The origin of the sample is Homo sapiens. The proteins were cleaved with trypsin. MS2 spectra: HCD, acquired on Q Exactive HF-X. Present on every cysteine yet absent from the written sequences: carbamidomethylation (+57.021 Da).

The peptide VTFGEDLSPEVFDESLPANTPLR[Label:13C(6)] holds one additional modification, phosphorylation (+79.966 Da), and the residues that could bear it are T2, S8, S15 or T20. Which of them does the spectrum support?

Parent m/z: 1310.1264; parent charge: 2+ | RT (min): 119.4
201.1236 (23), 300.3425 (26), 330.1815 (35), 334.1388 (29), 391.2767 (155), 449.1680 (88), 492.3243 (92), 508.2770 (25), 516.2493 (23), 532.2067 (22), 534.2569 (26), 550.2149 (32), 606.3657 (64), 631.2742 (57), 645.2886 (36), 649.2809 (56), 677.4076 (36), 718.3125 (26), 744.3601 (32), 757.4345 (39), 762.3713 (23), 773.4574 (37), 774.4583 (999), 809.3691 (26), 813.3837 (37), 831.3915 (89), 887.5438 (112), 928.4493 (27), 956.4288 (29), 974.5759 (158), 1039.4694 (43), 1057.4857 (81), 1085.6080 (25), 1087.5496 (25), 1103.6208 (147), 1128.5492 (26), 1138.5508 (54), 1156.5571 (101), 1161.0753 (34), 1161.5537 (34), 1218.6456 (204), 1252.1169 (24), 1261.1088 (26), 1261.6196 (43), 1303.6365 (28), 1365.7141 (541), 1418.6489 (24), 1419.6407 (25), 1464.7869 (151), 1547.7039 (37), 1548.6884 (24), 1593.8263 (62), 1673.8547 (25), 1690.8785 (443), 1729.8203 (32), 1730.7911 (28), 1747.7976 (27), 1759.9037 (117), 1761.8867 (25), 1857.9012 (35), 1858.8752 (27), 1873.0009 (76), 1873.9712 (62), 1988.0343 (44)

Ion evidence (b5 at 534.2569, b6 at 649.2809 and b7 at 762.3713) fits S8, not T2. Ion(s) y11 at 1218.6456, y12 at 1365.7141 and y15 at 1690.8785: match for S8, no match for S15. Judged by y7 at 774.4583, y12 at 1365.7141 and y15 at 1690.8785, the fit is to S8 and not to T20. S8 bears the modification, and the peptide is VTFGEDLS[Phospho]PEVFDESLPANTPLR[Label:13C(6)].

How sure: confident
Peak identities:
774.4583 y7
1365.7141 y12
1690.8785 y15
1218.6456 y11
974.5759 y9
391.2767 y3
1464.7869 y13
1103.6208 y10
1759.9037 y16-H3PO4
887.5438 y8
1156.5571 b11-H3PO4
492.3243 y4
831.3915 b8-H3PO4
449.1680 internal FGED
1057.4857 b10-H3PO4
1873.0009 y17-H3PO4
606.3657 y5
1593.8263 y14
631.2742 b6-H2O
649.2809 b6
757.4345 y7-NH3
1547.7039 b14-H3PO4
677.4076 y6
330.1815 b3-H2O
1161.0753 y21-H3PO4²⁺
744.3601 b7-H2O
334.1388 internal FGE
928.4493 b9-H3PO4
1747.7976 b16-H3PO4
534.2569 b5
1085.6080 y10-H2O
1087.5496 y20-H3PO4²⁺
1673.8547 y15-NH3
1419.6407 b13-H3PO4 iso1
1418.6489 b13-H3PO4
762.3713 b7
201.1236 b2
516.2493 b5-H2O